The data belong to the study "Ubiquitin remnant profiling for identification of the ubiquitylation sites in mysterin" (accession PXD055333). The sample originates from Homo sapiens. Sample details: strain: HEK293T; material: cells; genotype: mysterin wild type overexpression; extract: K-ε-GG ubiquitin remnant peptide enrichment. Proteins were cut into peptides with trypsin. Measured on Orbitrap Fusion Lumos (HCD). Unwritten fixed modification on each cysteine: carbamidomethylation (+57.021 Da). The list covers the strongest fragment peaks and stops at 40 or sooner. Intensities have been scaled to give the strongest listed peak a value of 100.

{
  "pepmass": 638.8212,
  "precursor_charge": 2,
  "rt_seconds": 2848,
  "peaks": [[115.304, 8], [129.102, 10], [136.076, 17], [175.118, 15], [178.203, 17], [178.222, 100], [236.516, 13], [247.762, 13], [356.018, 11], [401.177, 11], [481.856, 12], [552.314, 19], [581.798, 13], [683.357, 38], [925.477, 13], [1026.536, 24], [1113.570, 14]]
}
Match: YSTK[GG]MTYLR, 99%
Mods: a diglycine remnant of ubiquitin on K4; Chemical formula: C56H89N15O17S; Monoisotopic mass: 1275.6282 Da; Explained intensity: 37%; From protein: Zinc finger MYM-type protein 4 (ZMYM4, Q5VZL5); Neutral mass: 1275.628 Da; Order taken from the database: T3-K4, T6-L8
Identified fragments: y1 = 175.118, y4 = 552.314, y5 = 683.357, y7 = 1026.536, y8 = 1113.570, Imm-Y = 136.076